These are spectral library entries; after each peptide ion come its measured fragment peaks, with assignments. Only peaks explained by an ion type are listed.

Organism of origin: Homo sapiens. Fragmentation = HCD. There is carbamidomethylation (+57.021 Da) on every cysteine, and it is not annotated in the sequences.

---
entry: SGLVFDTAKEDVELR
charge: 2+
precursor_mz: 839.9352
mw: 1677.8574
mz_values: [120.081,175.119,185.164,213.160,258.144,288.202,329.218,357.213,417.240,516.313,588.295,631.341,661.831,711.368,760.386,888.474,959.508,1060.563,1175.589,1322.660]
intensity_values: [26.79,34.56,13.24,11.26,100.00,55.77,15.89,38.22,9.50,28.85,14.26,25.81,36.21,36.35,30.69,35.37,37.61,54.15,54.76,90.90]
ion: ["F immonium","y1","int. LV-CO","int. LV","b3","y2","a4","b4","y3","y4","y10++","y5","y11++","y12++","y6","y7","y8","y9","y10","y11"]
Probability correct: 99%

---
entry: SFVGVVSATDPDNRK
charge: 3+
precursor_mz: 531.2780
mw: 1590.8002
mz_values: [120.082,129.103,145.097,147.113,157.098,159.077,169.098,173.093,187.108,207.114,235.109,256.167,315.173,334.177,343.199,417.258,458.728,502.245,551.780,601.317,612.310,629.340,629.825,679.359,744.362,845.413,916.451,1003.484,1084.532,1102.557]
intensity_values: [17.80,12.90,4.27,5.78,7.44,5.21,4.45,5.65,2.26,100.00,39.60,19.43,10.29,2.23,2.54,16.82,5.02,16.55,20.98,4.45,4.32,57.28,31.88,21.85,10.57,20.23,13.26,25.46,2.18,8.31]
ion: ["F immonium","y1-H2O","int. AT-CO","y1","int. VG","int. SA","int. VS-H2O","int. AT","int. VS","a2","b2","int. VGV","y5++","b3","int. GVVS","y3","y8++","y9++","y10++","y11++","y5-NH3","y5","y12++","y13++","y6","y7","y8","y9","y10-H2O","y10"]
Probability correct: 99%

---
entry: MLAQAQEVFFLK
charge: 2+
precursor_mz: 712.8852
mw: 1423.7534
mz_values: [101.071,104.053,120.081,129.102,130.086,147.113,157.133,185.128,200.103,217.137,245.132,260.197,271.141,295.142,311.135,313.187,316.169,329.145,357.177,384.225,407.265,428.211,444.227,546.296,554.333,653.402,782.440,893.478,910.503,981.540,1092.570,1109.600,1180.640]
intensity_values: [9.04,19.49,16.97,10.50,7.20,17.96,6.45,4.76,21.67,100.00,46.66,8.74,6.76,1.54,4.30,5.27,16.25,1.75,4.11,2.73,12.21,1.50,4.52,7.37,16.43,10.27,9.70,5.64,11.94,36.72,9.05,10.49,28.52]
ion: ["Q immonium","M immonium","F immonium","y1-H2O","y1-NH3","y1","int. LA-CO","int. LA","int. AQ","a2","b2","y2","int. AQA","int. FF","int. AQE-H2O","int. LAQ","b3","int. AQE","int. QEV","int. LAQA","y3","int. AQEV","b4","y9-H2O++","y4","y5","y6","y7-NH3","y7","y8","y9-NH3","y9","y10"]
Probability correct: 99%

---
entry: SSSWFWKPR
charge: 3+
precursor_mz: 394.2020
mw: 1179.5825
mz_values: [84.081,112.087,120.081,147.076,157.061,159.092,175.072,175.119,246.124,255.144,272.171,274.118,293.677,306.160,315.180,334.154,343.140,361.151,367.211,400.266,421.185,451.736,460.251,503.766,547.282,586.346,733.413,919.486]
intensity_values: [22.34,2.74,62.89,85.45,9.80,97.31,38.11,27.10,50.59,11.36,62.26,53.71,8.87,15.37,5.72,13.64,20.94,8.31,34.33,40.92,5.61,7.31,22.75,25.85,18.82,100.00,97.46,5.77]
ion: ["K-NH3 immonium","R-NH3 immonium","F immonium","a2","b2-H2O","W immonium","b2","y1","int. SW-CO","y2-NH3","y2","int. SW","y4++","int. WF-CO","int. WK","int. WF","int. SSW-H2O","int. SSW","y5++","y3","int. SWF","y6-NH3++","y6++","y7++","y8++","y4","y5","y6"]
Probability correct: 99%